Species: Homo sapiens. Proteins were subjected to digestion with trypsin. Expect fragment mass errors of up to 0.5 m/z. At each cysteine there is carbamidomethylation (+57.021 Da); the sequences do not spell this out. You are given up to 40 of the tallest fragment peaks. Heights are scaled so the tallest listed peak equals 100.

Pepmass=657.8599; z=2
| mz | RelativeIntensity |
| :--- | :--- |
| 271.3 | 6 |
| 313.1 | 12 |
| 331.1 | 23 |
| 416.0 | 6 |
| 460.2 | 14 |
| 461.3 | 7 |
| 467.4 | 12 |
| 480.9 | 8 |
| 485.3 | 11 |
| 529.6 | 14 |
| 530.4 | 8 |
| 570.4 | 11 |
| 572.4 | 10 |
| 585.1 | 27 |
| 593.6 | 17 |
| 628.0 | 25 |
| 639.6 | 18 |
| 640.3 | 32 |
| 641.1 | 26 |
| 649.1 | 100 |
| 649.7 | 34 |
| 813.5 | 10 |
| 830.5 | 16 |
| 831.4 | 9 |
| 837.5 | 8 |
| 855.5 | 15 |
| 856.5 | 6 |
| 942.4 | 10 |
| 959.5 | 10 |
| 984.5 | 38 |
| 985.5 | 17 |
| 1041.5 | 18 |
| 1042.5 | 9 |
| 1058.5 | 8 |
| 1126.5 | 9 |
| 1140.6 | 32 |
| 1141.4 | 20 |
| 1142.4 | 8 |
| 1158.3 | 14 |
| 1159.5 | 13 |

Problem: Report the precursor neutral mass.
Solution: With 1.00728 as the proton mass, (m/z − 1.00728) × 2 = 1313.705 Da.

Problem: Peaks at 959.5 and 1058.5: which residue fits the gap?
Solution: The peaks are 99.0 apart, matching valine (V) with residue mass 99.1.

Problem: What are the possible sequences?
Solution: KQVELQEERR
Reliability: 0.99

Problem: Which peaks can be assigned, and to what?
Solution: y2-H2O at 313.1 | y2 at 331.1 | y6^2+ at 416.0 | y3 at 460.2 | b4-H2O at 467.4 | b4 at 485.3 | parent-H2O^2+ at 649.1 | parent-NH3^2+ at 649.7 | y6-NH3 at 813.5 | y6 at 830.5 | y6 isotope at 831.4 | b7 at 855.5 | b7 isotope at 856.5 | y7-NH3 at 942.4 | y7 at 959.5 | b8 at 984.5 | b8 isotope at 985.5 | y8-NH3 at 1041.5 | y8-NH3 isotope at 1042.5 | y8 at 1058.5 | b9 at 1140.6

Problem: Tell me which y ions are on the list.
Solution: y2, y3, y6, y7 and y8.

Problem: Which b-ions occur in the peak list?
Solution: b4, b7, b8 and b9.

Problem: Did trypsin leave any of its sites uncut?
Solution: Number missed: 2, directly after K1 and R9.